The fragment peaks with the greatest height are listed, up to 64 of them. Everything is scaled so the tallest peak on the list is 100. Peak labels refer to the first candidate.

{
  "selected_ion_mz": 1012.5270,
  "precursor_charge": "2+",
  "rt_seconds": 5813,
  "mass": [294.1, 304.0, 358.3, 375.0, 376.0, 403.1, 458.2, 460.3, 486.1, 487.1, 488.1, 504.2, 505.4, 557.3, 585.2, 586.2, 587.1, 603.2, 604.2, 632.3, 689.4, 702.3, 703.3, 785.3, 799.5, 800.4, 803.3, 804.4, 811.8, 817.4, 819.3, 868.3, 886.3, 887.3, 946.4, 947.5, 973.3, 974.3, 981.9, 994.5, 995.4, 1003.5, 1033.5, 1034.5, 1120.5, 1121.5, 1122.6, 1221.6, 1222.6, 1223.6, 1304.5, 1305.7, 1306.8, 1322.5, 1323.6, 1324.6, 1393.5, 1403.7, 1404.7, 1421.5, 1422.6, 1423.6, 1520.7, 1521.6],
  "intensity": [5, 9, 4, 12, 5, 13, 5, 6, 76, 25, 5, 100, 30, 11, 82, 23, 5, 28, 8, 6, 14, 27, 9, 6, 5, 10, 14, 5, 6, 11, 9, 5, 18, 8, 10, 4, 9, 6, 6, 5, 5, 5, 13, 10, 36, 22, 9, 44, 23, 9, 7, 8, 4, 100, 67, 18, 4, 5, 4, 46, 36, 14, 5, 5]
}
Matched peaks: 294.1 y2 +FK; 504.2 y4 +PL; 632.3 y5 +K; 689.4 y6 +G; 817.4 y7 +Q; 946.4 y8 +E; 1033.5 y9 +S; 1120.5 y10 +S; 1221.6 y11 +T; 1322.5 y12 +T; 1421.5 y13 +V; 403.1 b4; 603.2 b6 +TV; 702.3 b7 +V; 803.3 b8 +T; 799.5 y7-H2O; 800.4 y7-NH3; 1304.5 y12-H2O; 1305.7 y12-NH3; 1403.7 y13-H2O; 486.1 b5-H2O; 585.2 b6-H2O; 785.3 b8-H2O; 886.3 b9-H2O; 375.0 a4; 1003.5 p-H2O^2+; 505.4 y4 isotope; 604.2 b6 isotope; 703.3 b7 isotope; 804.4 b8 isotope; 947.5 y8 isotope; 1034.5 y9 isotope; 1121.5 y10 isotope; 1222.6 y11 isotope; 1306.8 y12-NH3 isotope; 1323.6 y12 isotope; 1422.6 y13 isotope
Top hit: (-17.03)-QAGYTVVTTSSEQGKPLFK, confident
Calculated monoisotopic mass: 2023.0262 Da
Mass error: +6.5 ppm
Explained intensity: 80%
Bond coverage: 12 of 18
Source protein: Uncharacterized tRNA/rRNA methyltransferase YfiF (yfiF, P0AGJ6)
Protein positions: 267-285
Precursor neutral mass: 2023.039 Da
Stretches of unproven order: Q1-Y4, T5-V6, P16-L17, F18-K19

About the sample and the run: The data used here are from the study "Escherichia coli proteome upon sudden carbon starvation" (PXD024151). Source organism: Escherichia coli. Sample details: material: cells. The sample was digested using trypsin. Mass spectrometer LTQ Orbitrap Elite, fragmentation CID. Fragment tolerance: 0.5 m/z.